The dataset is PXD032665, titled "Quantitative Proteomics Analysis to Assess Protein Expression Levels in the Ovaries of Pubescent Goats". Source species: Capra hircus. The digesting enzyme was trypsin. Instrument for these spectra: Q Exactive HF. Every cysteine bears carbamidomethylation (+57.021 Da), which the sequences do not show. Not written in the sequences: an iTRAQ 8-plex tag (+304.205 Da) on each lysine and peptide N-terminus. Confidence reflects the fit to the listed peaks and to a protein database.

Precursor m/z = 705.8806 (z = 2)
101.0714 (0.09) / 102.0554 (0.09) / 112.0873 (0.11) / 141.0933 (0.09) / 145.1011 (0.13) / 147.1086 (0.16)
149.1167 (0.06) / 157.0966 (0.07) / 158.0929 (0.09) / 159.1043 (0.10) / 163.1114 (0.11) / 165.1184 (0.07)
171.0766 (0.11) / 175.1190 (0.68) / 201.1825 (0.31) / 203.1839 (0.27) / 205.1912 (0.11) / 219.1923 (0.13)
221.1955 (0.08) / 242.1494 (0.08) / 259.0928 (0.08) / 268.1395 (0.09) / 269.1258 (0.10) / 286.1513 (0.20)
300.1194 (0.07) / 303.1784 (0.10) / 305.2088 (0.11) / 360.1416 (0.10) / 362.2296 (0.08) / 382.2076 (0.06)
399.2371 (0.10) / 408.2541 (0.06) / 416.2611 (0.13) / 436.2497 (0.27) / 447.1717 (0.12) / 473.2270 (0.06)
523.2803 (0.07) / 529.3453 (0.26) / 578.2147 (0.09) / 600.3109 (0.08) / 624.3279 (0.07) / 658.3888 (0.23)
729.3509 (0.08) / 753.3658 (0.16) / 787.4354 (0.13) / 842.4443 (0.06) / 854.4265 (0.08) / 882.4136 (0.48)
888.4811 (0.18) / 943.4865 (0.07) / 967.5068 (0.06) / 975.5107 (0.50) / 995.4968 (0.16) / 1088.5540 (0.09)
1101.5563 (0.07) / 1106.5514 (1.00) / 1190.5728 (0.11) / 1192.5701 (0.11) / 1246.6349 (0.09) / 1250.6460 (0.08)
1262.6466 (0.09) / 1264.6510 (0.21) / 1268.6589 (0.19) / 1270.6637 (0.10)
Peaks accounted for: y1 at 175.1190, y2 at 303.1784, y3 at 416.2611, y4 at 529.3453, y5 at 658.3888, y6 at 787.4354, y7 at 888.4811, y8 at 975.5107, b1 at 436.2497, b2 at 523.2803, b3 at 624.3279, b4 at 753.3658, b5 at 882.4136, b6 at 995.4968, y1-NH3 at 158.0929, y2-NH3 at 286.1513, y3-NH3 at 399.2371, a1 at 408.2541, a5 at 854.4265, a6 at 967.5068, int. IQ at 242.1494, int. EE at 259.0928, int. TEE at 360.1416, int. STEE at 447.1717, int. TEEI at 473.2270, Imm-Q at 101.0714, Imm-E at 102.0554, Imm-R-NH3 at 112.0873
Candidate: MSTEEIIQR
How sure: confident
Theoretical neutral mass: 1409.7491 Da | Bonds covered: 8 of 8 | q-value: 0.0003 | Protein match: Proteasome 26S subunit, ATPase 3 (PSMC3, A0A452E356) | Species: Capra hircus | Residues the ladder does not order: none